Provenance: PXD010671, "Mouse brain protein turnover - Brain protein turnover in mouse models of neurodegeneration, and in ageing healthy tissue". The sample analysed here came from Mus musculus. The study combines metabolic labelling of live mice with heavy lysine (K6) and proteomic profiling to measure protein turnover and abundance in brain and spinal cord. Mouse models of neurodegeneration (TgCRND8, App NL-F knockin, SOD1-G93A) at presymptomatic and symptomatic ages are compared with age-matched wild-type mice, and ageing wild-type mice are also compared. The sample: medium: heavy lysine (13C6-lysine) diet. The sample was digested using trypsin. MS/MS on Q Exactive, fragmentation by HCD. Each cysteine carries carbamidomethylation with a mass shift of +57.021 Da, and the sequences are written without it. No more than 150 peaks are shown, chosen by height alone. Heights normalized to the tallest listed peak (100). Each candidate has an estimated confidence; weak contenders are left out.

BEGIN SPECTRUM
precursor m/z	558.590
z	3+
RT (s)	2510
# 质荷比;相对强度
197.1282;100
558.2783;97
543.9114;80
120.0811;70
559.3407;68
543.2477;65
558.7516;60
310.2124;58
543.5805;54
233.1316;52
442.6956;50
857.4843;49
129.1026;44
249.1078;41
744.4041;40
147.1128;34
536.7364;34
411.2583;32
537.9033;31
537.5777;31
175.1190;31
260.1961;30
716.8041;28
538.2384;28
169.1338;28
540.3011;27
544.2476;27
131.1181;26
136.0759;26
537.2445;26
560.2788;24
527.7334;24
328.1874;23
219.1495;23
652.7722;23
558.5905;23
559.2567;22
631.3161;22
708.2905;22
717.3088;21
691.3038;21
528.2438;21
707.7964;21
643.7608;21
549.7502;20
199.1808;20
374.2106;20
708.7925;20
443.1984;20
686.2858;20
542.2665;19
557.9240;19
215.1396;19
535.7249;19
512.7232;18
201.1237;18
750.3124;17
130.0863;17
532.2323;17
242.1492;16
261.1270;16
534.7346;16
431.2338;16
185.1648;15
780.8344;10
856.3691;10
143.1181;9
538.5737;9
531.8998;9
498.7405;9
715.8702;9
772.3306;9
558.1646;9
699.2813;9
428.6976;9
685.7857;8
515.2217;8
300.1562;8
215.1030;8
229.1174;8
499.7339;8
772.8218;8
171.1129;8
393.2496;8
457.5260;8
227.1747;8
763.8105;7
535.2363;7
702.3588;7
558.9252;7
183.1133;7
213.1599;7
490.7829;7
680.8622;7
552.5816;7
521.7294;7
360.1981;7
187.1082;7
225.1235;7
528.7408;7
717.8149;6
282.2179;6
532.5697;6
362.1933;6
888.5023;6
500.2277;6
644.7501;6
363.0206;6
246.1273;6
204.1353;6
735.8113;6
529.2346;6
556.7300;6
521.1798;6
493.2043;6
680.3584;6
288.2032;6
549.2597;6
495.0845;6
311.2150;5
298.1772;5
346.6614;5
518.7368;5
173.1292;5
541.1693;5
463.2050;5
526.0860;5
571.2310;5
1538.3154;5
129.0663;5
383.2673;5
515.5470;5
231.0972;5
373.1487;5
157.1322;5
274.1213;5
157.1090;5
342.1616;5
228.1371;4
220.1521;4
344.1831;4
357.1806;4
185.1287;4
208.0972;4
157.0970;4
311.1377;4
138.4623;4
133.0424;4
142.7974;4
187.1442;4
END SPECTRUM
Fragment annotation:
147.1128 → y1
204.1353 → y2
493.2043 → y4
691.3038 → y6
652.7722 → y11++
716.8041 → y12++
780.8344 → y13++
242.1492 → b2
129.1026 → y1-H2O
130.0863 → y1-NH3
187.1082 → y2-NH3
707.7964 → y12-H2O++
708.2905 → y12-NH3++
225.1235 → b2-NH3
552.5816 → parent-H2O+++
120.0811 → Imm-F
133.0424 → Imm-C(cam)
708.7925 → y12-NH3++ iso1
717.3088 → y12++ iso1
717.8149 → y12++ iso2
Putative peptide: LQQVTFEVPTCEGK plus a calcium ion in place of two protons (+37.947 Da), site not determined (0.65); else anything else (0.35)
Neutral mass: 1672.748 Da